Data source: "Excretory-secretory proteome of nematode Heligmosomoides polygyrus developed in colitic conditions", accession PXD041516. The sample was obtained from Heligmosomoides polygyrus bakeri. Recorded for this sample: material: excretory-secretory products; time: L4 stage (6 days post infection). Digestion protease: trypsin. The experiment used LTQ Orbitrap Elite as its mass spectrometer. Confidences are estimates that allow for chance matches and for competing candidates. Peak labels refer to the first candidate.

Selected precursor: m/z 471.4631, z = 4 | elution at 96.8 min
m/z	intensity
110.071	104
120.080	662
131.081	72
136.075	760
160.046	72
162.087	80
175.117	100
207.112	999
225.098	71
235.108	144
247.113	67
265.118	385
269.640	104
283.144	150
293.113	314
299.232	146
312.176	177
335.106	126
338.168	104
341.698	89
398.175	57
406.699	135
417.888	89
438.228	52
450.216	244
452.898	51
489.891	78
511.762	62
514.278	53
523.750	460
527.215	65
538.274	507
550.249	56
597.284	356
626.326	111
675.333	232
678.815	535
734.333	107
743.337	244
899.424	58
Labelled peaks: 175.117 is y1, 312.176 is y2, 538.274 is y4, 269.640 is y4^2, 675.333 is y5, 338.168 is y5^2, 406.699 is y6^2, 899.424 is y7, 450.216 is y7^2, 523.750 is y8^2, 597.284 is y9^2, 678.815 is y10^2, 743.337 is y11^2, 550.249 is y12^3, 235.108 is b2, 398.175 is b3, 527.215 is b4, 734.333 is y11-H2O^2, 207.112 is a2, 225.098 is internal SH, 265.118 is internal YE-CO, 293.113 is internal YE, 110.071 is immonium H, 120.080 is immonium F, 136.075 is immonium Y
First choice: SFYEYFFSHHPEHR, 0.99
Theoretical neutral mass: 1881.8223 Da
Share of listed intensity explained: 84%
Bonds covered: 11 of 13
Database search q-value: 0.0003
From protein: Myoglobin-1 (myb-1, G3C8V8)
Residues: 49-62
Taxon: Heligmosomoides polygyrus
Observed mass: 1881.823 Da
Order taken from the database: S1-F2, P11-E12